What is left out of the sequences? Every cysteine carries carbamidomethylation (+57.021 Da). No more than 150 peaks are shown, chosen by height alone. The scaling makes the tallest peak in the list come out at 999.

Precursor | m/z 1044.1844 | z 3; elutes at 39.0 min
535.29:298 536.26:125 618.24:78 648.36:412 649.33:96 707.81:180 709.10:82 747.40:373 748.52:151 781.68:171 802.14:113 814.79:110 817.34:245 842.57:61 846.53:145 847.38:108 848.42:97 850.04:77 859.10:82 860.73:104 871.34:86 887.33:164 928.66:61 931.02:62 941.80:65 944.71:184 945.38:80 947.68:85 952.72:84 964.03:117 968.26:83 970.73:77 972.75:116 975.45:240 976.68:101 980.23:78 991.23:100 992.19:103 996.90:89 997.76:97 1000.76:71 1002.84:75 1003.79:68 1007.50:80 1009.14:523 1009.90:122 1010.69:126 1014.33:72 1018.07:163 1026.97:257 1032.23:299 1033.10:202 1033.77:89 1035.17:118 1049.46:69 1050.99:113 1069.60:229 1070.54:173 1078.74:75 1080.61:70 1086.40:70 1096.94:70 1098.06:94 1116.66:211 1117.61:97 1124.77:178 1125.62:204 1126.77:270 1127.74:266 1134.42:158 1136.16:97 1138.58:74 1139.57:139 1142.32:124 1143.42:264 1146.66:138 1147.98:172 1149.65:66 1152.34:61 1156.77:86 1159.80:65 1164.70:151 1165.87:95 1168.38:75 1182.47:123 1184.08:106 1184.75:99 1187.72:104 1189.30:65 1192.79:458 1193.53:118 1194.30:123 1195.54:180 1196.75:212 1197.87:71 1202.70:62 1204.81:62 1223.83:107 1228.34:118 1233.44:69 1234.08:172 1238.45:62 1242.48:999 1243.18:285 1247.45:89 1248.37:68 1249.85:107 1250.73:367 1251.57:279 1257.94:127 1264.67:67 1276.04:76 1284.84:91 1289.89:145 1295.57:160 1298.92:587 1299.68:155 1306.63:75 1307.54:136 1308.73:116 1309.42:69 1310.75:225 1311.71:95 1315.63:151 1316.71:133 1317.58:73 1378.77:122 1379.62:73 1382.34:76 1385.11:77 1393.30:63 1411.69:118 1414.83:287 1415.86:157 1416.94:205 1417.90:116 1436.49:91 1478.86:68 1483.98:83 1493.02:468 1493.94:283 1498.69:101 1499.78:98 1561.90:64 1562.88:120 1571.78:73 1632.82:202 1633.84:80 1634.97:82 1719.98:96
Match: VGVIGAGTM[+15.9949]GSGIAQVFASTDGYEVVLCDIK 99%
Chemical formula: C136H220N34O46S2 | Monoisotopic mass: 3129.5362 Da | Precursor mass error: -1.6 ppm | Explained intensity: 37% | Backbone bonds with an ion: 18 of 30 | Organism: Eubacterium limosum | Order taken from the database: V1-I13
Annotated peaks:
535.29 y4
648.36 y5
747.40 y6
846.53 y7
975.45 y8
1138.58 y9
1195.54 y10
1310.75 y11
1411.69 y12
1498.69 y13
859.10 y15^2
972.75 y17^2
1116.66 b13
1187.72 b14
1315.63 b15
1414.83 b16
707.81 b16^2
1561.90 b17
781.68 b17^2
1632.82 b18
1719.98 b19
860.73 b19^2
1078.74 b23^2
1143.42 b24^2
1192.79 b25^2
1242.48 b26^2
1298.92 b27^2
1378.77 b28^2
1436.49 b29^2
1493.02 b30^2
536.26 y4 iso1
649.33 y5 iso1
748.52 y6 iso1
1117.61 b13 iso1
1311.71 y11 iso1
1316.71 b15 iso1
1415.86 b16 iso1
1499.78 y13 iso1
1633.84 b18 iso1

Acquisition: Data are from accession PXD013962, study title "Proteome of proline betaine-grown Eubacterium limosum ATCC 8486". The sample derives from Eubacterium limosum. Recorded for this sample: strain: ATCC 8486; material: cells; medium: defined medium with 50 mM proline betaine; treatment: growth substrate proline betaine. Protease used: trypsin. Source instrument: Orbitrap Fusion. The fragment scans are low resolution (about ±0.5 m/z).